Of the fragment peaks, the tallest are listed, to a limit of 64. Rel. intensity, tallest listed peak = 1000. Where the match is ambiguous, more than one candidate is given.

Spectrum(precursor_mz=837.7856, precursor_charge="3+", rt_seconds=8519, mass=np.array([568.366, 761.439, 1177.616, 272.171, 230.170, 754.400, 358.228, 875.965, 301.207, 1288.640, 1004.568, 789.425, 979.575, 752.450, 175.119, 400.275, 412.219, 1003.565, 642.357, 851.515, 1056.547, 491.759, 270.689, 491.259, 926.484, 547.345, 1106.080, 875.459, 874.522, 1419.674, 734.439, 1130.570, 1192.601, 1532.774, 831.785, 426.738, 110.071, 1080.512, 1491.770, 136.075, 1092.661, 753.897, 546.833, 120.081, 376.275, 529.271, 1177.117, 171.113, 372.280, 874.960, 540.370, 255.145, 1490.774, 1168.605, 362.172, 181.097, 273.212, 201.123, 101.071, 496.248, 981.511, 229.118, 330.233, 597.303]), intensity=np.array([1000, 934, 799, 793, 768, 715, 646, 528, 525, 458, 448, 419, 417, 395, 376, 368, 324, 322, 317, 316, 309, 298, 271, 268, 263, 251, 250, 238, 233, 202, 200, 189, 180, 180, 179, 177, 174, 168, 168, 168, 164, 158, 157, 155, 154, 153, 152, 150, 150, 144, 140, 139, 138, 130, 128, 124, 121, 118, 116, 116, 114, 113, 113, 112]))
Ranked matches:
- (tmt)-QPIPSVQLMGTGFHFLAGEPR [99%]
Mods: a TMT 6/10/11-plex tag on the N-terminus
Elemental formula: C112[13C]4H180N29[15N]O30S
Calculated monoisotopic mass: 2510.3307 Da
Matched intensity: 46%
Cleavages seen: 14 of 20
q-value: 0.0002
Source protein: Complement component C6 (C6, A0ABI7YTL9)
Position in protein: 184-204
Species: Felis catus
Precursor neutral mass: 2510.335 Da
Order not shown by the fragments: P2-I3, P4-S5, G10-T11, G12-F13, A17-E19
Peaks accounted for: 568.366 [b(3)], 272.171 [y(2)], 230.170 [whole tag], 358.228 [b(1)], 1288.640 [y(12)], 789.425 [y(7)], 979.575 [b(7)], 752.450 [b(5)], 175.119 [y(1)], 412.219 [internal-PSVQ], 642.357 [y(6)], 851.515 [b(6)], 926.484 [y(8)], 1419.674 [y(13)], 734.439 [b(5)-H2O], 1130.570 [y(10)], 1532.774 [y(14)], 831.785 [prec-H2O³⁺], 110.071 [imm(H)], 1092.661 [b(8)], 120.081 [imm(F)], 529.271 [y(5)], 540.370 [a(3)], 255.145 [y(2)-NH3], 101.071 [imm(Q)], 330.233 [a(1)]

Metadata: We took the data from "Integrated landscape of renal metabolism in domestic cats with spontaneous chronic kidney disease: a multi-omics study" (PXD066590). Derived from Felis catus. Conditions of this sample: material: kidney medulla. Proteins were digested with trypsin. The peptides were measured on Orbitrap Fusion Lumos.